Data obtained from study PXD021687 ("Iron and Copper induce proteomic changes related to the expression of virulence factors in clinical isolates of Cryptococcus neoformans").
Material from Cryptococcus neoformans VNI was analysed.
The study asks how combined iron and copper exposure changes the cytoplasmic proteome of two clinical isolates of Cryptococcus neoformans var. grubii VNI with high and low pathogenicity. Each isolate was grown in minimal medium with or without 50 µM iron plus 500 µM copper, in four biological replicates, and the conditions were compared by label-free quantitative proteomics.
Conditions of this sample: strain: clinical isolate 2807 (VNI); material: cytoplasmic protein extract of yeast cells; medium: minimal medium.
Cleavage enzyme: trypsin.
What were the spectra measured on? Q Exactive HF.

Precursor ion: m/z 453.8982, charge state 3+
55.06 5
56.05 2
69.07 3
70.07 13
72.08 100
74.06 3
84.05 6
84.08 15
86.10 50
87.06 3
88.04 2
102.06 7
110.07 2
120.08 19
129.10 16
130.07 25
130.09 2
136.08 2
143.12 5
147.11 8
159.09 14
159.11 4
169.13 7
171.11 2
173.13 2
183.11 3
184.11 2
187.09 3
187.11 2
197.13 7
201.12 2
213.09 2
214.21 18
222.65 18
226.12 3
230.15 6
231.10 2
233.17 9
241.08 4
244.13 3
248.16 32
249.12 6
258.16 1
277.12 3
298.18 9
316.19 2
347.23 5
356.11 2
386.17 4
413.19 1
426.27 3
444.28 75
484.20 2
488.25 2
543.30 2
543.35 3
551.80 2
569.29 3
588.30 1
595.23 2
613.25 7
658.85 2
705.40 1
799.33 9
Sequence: EEDKEWVPVTK (99%)
Chemical formula: C61H94N14O21
Share of listed intensity explained: 67%
From protein: Small ribosomal subunit protein uS5 (CNAG_06605, J9VW40)
Residues: 29-39
Taxon: Cryptococcus neoformans
Measured neutral mass: 1358.673 Da
Stretches of unproven order: E1-W6
Peak annotations:
55.06 5 ?
56.05 2 ?
69.07 3 ?
70.07 13 immonium P
72.08 100 immonium V
74.06 3 y1++
84.05 6 immonium E-H2O
84.08 15 immonium K-NH3
86.10 50 ?
87.06 3 ?
88.04 2 immonium D
102.06 7 a1
110.07 2 ?
120.08 19 ?
129.10 16 y1-H2O
130.07 25 ?
130.09 2 y1-NH3
136.08 2 ?
143.12 5 ?
147.11 8 y1
159.09 14 immonium W
159.11 4 ?
169.13 7 int. VP-CO
171.11 2 ?
173.13 2 int. VT-CO
183.11 3 int. VT-H2O
184.11 2 ?
187.09 3 ?
187.11 2 ?
197.13 7 int. VP
201.12 2 int. VT
213.09 2 ?
214.21 18 ?
222.65 18 y4++
226.12 3 ?
230.15 6 y2-H2O
231.10 2 a2
233.17 9 ?
241.08 4 b2-H2O
244.13 3 int. DK
248.16 32 y2
249.12 6 ?
258.16 1 ?
277.12 3 ?
298.18 9 int. PVT
316.19 2 ?
347.23 5 y3
356.11 2 b3-H2O
386.17 4 ?
413.19 1 ?
426.27 3 y4-H2O
444.28 75 y4
484.20 2 b4-H2O
488.25 2 ?
543.30 2 int. KEWV
543.35 3 y5
551.80 2 ?
569.29 3 ?
588.30 1 ?
595.23 2 ?
613.25 7 b5-H2O
658.85 2 ?
705.40 1 ?
799.33 9 b6-H2O